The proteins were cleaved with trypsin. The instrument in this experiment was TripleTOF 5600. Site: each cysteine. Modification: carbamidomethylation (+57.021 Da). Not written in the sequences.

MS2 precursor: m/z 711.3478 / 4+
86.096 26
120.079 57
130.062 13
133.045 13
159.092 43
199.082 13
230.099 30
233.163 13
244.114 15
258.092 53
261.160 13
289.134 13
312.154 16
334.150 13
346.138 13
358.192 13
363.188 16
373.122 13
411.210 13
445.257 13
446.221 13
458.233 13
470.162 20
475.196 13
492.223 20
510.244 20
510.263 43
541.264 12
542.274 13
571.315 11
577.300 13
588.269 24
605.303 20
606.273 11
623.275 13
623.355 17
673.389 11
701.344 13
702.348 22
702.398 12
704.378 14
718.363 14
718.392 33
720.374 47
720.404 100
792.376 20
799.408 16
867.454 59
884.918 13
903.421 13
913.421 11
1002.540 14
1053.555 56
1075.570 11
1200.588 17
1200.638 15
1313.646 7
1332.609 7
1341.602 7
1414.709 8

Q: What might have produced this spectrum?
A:
  IFTENIVEQPCPDVFWFPIFSEK, 0.99

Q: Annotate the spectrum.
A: y6 at 720.404, y7 at 867.454, imm. F at 120.079, y8 at 1053.555, internal PC at 258.092, y4 at 510.263, imm. W at 159.092, imm. L/I at 86.096, b5-NH3 at 588.269, b5 at 605.303, internal PDVFWF at 792.376, y9 at 1200.588, internal PDV at 312.154, y3 at 363.188, b6 at 718.363, a2 at 233.163, b2 at 261.160, a5 at 577.300, b6-NH3 at 701.344, y14(2+) at 884.918, y11 at 1414.709, b11-H2O at 1313.646